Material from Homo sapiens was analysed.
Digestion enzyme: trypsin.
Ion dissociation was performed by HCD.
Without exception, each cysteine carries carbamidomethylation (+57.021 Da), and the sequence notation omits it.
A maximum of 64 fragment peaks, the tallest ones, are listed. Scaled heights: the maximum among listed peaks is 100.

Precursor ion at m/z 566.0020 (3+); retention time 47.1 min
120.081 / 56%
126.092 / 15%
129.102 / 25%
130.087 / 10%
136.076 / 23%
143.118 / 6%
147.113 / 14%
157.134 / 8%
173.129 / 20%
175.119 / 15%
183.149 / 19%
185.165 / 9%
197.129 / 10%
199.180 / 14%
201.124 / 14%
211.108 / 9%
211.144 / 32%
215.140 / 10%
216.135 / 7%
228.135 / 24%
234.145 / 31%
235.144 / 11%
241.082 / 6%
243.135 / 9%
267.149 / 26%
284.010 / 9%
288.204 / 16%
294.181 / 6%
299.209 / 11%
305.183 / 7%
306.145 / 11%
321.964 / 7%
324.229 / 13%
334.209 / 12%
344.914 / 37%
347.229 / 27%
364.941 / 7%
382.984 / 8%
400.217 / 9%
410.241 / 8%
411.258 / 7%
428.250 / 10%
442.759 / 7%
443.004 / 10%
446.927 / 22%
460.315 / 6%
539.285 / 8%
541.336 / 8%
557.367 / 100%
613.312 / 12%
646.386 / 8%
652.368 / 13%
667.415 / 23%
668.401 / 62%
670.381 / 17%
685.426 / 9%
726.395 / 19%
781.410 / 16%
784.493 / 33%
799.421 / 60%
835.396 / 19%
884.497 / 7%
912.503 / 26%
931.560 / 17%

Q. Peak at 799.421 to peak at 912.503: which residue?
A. The interval measures 113.082 and matches leucine or isoleucine (L/I), residue mass 113.084.

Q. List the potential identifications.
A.
#1 [+42.0106]-KKELEEIVQPIISK (fairly high)

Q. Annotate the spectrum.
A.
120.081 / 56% ?
126.092 / 15% ?
129.102 / 25% y1-H2O
130.087 / 10% y1-NH3
136.076 / 23% ?
143.118 / 6% a1
147.113 / 14% y1
157.134 / 8% ?
173.129 / 20% int IS-CO
175.119 / 15% ?
183.149 / 19% int PI-CO
185.165 / 9% ?
197.129 / 10% ?
199.180 / 14% ?
201.124 / 14% int IS
211.108 / 9% ?
211.144 / 32% int PI
215.140 / 10% int EL-CO
216.135 / 7% y2-H2O
228.135 / 24% int VQ
234.145 / 31% y2
235.144 / 11% ?
241.082 / 6% ?
243.135 / 9% int EL
267.149 / 26% ?
284.010 / 9% ?
288.204 / 16% ?
294.181 / 6% ?
299.209 / 11% b2
305.183 / 7% ?
306.145 / 11% ?
321.964 / 7% ?
324.229 / 13% int PII
334.209 / 12% y6-H2O++
344.914 / 37% ?
347.229 / 27% y3
364.941 / 7% ?
382.984 / 8% ?
400.217 / 9% b6++
410.241 / 8% b3-H2O
411.258 / 7% int PIIS
428.250 / 10% b3
442.759 / 7% ?
443.004 / 10% ?
446.927 / 22% ?
460.315 / 6% y4
539.285 / 8% ?
541.336 / 8% b4
557.367 / 100% y5
613.312 / 12% ?
646.386 / 8% ?
652.368 / 13% b5-H2O
667.415 / 23% y6-H2O
668.401 / 62% y6-NH3
670.381 / 17% b5
685.426 / 9% y6
726.395 / 19% ?
781.410 / 16% b6-H2O
784.493 / 33% y7
799.421 / 60% b6
835.396 / 19% ?
884.497 / 7% ?
912.503 / 26% b7
931.560 / 17% ?

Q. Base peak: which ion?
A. That's y5 at m/z 557.367, in other words the last 5 residues (PIISK), charge 1+.

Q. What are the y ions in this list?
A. y1, y2, y3, y4, y5, y6 and y7.